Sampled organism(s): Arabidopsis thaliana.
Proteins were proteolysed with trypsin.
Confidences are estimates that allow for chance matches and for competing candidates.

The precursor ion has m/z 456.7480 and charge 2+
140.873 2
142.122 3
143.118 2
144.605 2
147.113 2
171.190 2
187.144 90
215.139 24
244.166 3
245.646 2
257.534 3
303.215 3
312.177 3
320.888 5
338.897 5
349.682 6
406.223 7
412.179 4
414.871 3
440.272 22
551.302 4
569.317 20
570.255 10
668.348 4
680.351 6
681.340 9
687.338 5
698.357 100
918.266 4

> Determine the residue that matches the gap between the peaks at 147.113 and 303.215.
Spacing 156.102 -> arginine (R), residue mass 156.101.

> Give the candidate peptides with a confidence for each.
TLEEHRK (0.99)

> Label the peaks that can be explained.
y1+ at 147.113, a2+ at 187.144, b2+ at 215.139, y2+ at 303.215, y5++ at 349.682, y6++ at 406.223, y3+ at 440.272, y4-H2O+ at 551.302, y4+ at 569.317, y5-H2O+ at 680.351, y5-NH3+ at 681.340, y5+ at 698.357

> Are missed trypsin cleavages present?
The sequence shows 1: after R6.